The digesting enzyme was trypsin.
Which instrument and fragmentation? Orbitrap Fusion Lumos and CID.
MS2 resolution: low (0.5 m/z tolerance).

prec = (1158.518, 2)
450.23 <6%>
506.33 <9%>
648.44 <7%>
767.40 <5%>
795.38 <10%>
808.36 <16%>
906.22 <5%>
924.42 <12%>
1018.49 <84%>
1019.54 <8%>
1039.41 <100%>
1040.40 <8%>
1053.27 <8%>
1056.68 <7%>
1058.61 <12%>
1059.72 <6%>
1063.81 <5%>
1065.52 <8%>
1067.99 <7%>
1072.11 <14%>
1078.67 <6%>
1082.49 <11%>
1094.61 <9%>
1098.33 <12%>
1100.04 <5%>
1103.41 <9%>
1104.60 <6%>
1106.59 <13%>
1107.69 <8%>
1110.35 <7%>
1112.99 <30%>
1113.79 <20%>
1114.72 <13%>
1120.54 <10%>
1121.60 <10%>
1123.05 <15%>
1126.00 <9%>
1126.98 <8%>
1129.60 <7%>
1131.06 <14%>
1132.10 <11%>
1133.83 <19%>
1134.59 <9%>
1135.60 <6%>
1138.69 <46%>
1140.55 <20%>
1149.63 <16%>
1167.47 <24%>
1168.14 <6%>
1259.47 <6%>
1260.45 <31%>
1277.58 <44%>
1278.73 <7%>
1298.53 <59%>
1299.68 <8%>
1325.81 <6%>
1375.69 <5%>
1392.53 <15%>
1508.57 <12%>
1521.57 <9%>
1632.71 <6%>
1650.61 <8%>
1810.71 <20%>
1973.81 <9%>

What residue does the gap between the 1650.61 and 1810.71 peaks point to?
The step is 160.10; cysteine (C) with carbamidomethylation has residue mass 160.03 and matches it.

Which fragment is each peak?
450.23: y3 +C[Carbamidomethyl]DR | 808.36: y6 +C[Carbamidomethyl]VV | 1018.49: y8 +PI | 1277.58: y10 +QM | 1392.53: y11 +D | 1521.57: y12 +E | 1650.61: y13 +E | 1810.71: y14 +C[Carbamidomethyl] | 1973.81: y15 +Y | 506.33: b2 +[TMT6plex]-LY | 795.38: b4 +C[Carbamidomethyl]E | 924.42: b5 +E | 1039.41: b6 +D | 1167.47: b7 +Q | 1298.53: b8 +M | 1508.57: b10 +PI | 1259.47: y10-18 | 1260.45: y10-17 | 1375.69: y11-17 | 1632.71: y13-18 | 767.40: a4 | 1019.54: y8 13C | 1040.40: b6 13C | 1278.73: y10 13C | 1299.68: b8 13C

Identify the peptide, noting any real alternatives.
[TMT6plex]-LYC[Carbamidomethyl]EEDQMPIC[Carbamidomethyl]VVC[Carbamidomethyl]DR
Probability correct: 99%